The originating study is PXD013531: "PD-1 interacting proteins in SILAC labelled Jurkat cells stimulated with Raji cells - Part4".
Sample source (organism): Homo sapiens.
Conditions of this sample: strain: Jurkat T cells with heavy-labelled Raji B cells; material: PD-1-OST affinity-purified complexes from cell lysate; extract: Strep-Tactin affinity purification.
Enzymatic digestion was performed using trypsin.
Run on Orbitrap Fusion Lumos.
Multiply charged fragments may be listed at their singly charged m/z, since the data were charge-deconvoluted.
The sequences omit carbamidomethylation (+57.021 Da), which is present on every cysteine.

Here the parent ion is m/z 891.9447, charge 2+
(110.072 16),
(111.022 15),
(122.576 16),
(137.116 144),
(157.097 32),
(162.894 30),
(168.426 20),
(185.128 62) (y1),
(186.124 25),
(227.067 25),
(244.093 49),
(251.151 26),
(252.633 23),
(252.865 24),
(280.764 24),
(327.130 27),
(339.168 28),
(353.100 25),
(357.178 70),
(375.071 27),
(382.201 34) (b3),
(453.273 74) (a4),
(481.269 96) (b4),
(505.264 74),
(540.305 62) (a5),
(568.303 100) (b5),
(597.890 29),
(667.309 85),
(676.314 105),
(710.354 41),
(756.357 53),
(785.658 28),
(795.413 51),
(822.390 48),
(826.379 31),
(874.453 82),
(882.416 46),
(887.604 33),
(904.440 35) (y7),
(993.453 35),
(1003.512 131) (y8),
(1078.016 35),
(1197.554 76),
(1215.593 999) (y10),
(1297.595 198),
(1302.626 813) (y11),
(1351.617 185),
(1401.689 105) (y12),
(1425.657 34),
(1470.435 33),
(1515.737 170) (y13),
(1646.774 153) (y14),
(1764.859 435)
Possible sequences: {"K[+8.0142]MNVSPDVNYEELAR[+10.0083]": 0.99}
PTMs: a heavy SILAC label on K1 and a heavy SILAC label on R15; Chemical formula: C63[13C]12H121N15[15N]6O26S; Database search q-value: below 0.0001; From protein: 26S proteasome regulatory subunit 6A (PSMC3, P17980); Residues: 372-386; Order taken from the database: P6-D7, N9-A14